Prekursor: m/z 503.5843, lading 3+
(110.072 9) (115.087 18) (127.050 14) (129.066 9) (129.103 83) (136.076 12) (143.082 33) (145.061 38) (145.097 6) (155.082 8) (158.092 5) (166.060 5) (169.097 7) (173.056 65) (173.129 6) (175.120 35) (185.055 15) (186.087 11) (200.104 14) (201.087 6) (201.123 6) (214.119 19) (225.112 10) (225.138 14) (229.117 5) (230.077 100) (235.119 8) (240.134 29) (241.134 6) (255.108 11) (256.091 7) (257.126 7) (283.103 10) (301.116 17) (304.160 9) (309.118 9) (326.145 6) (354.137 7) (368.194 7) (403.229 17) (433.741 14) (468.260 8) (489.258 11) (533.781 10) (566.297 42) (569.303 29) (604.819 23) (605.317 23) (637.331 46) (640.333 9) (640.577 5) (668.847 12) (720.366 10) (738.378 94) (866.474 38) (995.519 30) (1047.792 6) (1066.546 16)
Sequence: DGGAAAAEKTAYVER (very high)
Modifications: none
Matched intensity: 75%
Backbone bonds with an ion: 13 of 14
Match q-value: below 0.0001
Source protein: Small ribosomal subunit protein uS5 (rpsE, A0ABY6IA55)
Position in protein: 23-37
Measured neutral mass: 1507.731 Da
What each peak is: {"175.120": "y1", "304.160": "y2", "403.229": "y3", "566.297": "y4", "637.331": "y5", "738.378": "y6", "866.474": "y7", "433.741": "y7^2", "995.519": "y8", "1066.546": "y9", "533.781": "y9^2", "569.303": "y10^2", "604.819": "y11^2", "640.333": "y12^2", "668.847": "y13^2", "173.056": "b2", "230.077": "b3", "301.116": "b4", "158.092": "y1-NH3", "720.366": "y6-H2O", "489.258": "y8-H2O^2", "283.103": "b4-H2O", "354.137": "b5-H2O", "145.061": "a2", "115.087": "internal-AA-CO", "129.066": "internal-GA", "143.082": "internal-AA", "186.087": "internal-GGA", "200.104": "internal-GAA", "201.087": "internal-AE", "201.123": "internal-VE-CO", "214.119": "internal-AAA", "229.117": "internal-VE", "257.126": "internal-GGAA", "136.076": "immonium Y", "605.317": "y11^2 M+1"}

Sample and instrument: In terms of species, the sample is from Streptomyces peucetius subsp. caesius. Digestion protease: trypsin. Instrument: Q Exactive HF, HCD.